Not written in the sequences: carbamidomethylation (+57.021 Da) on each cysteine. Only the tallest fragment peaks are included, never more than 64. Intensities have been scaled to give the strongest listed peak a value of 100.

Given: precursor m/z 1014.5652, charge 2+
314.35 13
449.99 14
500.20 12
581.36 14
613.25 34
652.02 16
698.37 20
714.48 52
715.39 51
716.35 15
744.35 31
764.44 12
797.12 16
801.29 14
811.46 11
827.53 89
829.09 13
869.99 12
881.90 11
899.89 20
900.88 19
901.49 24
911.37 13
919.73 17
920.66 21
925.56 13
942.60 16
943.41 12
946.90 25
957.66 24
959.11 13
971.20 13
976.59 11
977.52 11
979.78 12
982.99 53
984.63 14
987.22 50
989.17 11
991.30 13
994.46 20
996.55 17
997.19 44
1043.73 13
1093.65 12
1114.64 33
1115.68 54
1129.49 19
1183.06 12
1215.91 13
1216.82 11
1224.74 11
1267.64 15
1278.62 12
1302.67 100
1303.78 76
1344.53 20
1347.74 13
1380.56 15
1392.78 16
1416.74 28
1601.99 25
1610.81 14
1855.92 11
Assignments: 714.48 (y7); 827.53 (y8); 942.60 (y9); 1043.73 (y10); 1114.64 (y11); 1302.67 (y13); 652.02 (y13++); 744.35 (y15++); 1601.99 (y16); 613.25 (b6); 1610.81 (b16); 925.56 (y9-NH3); 698.37 (a7); 1303.78 (y13 M+1)
Leading candidate: AELIDAISTATDLPKATAAR (99%)
Formula: C87H150N24O31
Calculated mass: 2027.0899 Da
Share of listed intensity explained: 36%
Bonds covered: 10 of 19
Observed mass: 2027.116 Da
Residues whose order the peaks leave open: A1-I4, S8-T9, P14-A16, T17-R20

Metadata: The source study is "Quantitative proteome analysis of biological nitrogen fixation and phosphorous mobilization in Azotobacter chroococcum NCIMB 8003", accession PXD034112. Label-free quantitative proteomics of the free-living diazotroph Azotobacter chroococcum grown under nitrogen-fixing (diazotrophic) and/or phosphorus-mobilizing conditions. Cells were sampled at matched growth and consumption rates to compare proteome changes between conditions. The dataset was later reanalysed to test how statistical methods affect functional enrichment. Sample conditions: organism: Azotobacter chroococcum; strain: NCIMB 8003; material: cells. Protease: trypsin. Fragmentation was carried out by CID, with Orbitrap Fusion as the instrument. Fragment m/z values are accurate only to about 0.5.